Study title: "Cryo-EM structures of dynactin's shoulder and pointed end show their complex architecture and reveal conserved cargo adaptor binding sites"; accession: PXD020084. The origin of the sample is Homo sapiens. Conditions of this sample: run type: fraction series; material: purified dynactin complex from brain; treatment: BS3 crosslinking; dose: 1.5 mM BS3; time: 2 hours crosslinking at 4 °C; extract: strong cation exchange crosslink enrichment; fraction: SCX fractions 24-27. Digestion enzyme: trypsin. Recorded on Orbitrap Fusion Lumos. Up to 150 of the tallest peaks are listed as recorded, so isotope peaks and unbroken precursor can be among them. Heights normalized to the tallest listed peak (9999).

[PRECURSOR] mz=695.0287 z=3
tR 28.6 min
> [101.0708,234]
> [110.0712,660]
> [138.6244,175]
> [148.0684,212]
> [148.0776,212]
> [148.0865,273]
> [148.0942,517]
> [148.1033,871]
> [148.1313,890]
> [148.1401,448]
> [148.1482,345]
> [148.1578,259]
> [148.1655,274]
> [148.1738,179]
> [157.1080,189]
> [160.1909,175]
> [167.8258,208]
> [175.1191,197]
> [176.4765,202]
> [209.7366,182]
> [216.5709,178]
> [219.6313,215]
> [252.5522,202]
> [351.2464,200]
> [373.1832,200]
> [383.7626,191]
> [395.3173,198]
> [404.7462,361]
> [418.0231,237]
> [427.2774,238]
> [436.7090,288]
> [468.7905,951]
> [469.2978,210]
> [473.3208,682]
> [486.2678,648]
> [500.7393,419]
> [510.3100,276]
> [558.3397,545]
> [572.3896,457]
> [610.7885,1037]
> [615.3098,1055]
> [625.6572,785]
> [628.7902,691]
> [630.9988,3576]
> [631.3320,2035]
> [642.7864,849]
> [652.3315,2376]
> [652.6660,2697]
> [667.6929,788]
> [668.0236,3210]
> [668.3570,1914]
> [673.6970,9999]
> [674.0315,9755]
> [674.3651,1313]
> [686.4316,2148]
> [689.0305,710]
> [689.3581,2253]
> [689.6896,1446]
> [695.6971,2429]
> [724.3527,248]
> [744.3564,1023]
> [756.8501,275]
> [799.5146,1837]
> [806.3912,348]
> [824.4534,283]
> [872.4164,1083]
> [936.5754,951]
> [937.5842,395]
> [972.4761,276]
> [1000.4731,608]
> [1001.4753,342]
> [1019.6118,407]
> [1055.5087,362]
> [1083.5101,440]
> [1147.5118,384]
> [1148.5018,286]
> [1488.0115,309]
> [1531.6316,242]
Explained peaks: 101.0708 (imm. Q), 110.0712 (imm. H), 373.1832 (b3), 436.7090 (b7²⁺), 468.7905 (y8²⁺), 473.3208 (y4), 486.2678 (b4), 500.7393 (b8²⁺), 572.3896 (y5), 615.3098 (b5), 642.7864 (b10²⁺), 673.6970 (precursor-CH4SO³⁺), 674.0315 (precursor-CH4SO³⁺ isotope), 674.3651 (precursor-CH4SO³⁺ 2nd isotope), 686.4316 (y6), 689.0305 (precursor-H2O³⁺), 689.3581 (precursor-NH3³⁺), 689.6896 (precursor-NH3³⁺ isotope), 744.3564 (b6), 799.5146 (y7), 872.4164 (b7), 936.5754 (y8), 937.5842 (y8 isotope), 972.4761 (a8), 1000.4731 (b8), 1001.4753 (b8 isotope), 1019.6118 (y9-CH4SO), 1083.5101 (b9-CH4SO), 1147.5118 (b9)
Match: RSELEEQQM(+15.99)HLNVGLRK (almost certain)
Molecular formula: C86H147N29O29S
Calculated mass: 2082.0640 Da
Matched intensity: 56%
Bond coverage: 11 of 16
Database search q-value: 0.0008
Species: Homo sapiens
Measured neutral mass: 2082.064 Da